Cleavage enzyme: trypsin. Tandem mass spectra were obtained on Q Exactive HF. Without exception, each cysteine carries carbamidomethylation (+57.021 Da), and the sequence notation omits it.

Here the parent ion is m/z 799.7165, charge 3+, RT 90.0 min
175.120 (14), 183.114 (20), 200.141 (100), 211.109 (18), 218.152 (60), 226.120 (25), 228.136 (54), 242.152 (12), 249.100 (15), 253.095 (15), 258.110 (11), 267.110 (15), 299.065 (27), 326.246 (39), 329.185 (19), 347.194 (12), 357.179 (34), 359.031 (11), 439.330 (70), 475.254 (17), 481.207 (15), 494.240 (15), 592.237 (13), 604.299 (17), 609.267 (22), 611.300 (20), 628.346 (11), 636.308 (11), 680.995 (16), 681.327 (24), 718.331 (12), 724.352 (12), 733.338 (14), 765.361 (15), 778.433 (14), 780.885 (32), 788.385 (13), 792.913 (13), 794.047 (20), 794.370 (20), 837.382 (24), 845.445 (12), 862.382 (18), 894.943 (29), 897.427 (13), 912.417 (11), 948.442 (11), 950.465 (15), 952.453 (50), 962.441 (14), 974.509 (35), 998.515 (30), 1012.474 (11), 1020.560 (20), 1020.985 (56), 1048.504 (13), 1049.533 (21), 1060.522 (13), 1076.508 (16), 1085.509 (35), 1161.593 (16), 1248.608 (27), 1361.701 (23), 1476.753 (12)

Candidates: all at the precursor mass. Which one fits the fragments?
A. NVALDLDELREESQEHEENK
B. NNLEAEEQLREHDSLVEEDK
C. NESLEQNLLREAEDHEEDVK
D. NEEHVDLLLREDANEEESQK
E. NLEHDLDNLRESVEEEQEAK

E, NLEHDLDNLRESVEEEQEAK.

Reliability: 98%
Peak annotations:
- 200.141: a2
- 211.109: b2-NH3
- 218.152: y2
- 228.136: b2
- 249.100: int. EH-H2O
- 253.095: int. HD
- 258.110: int. EQ
- 267.110: int. EH
- 329.185: a3
- 347.194: y3
- 357.179: b3
- 475.254: y4
- 481.207: int. HDLD
- 494.240: b4
- 592.237: b5-NH3
- 604.299: y5
- 609.267: b5
- 680.995: y17+++
- 681.327: y17+++ isotope
- 733.338: y6
- 780.885: y13++
- 794.047: precursor-NH3+++
- 837.382: b7
- 862.382: y7
- 894.943: y15++
- 897.427: b15++
- 952.453: y16++
- 1012.474: y17-NH3++
- 1020.985: y17++
- 1076.508: y18-H2O++
- 1085.509: y18++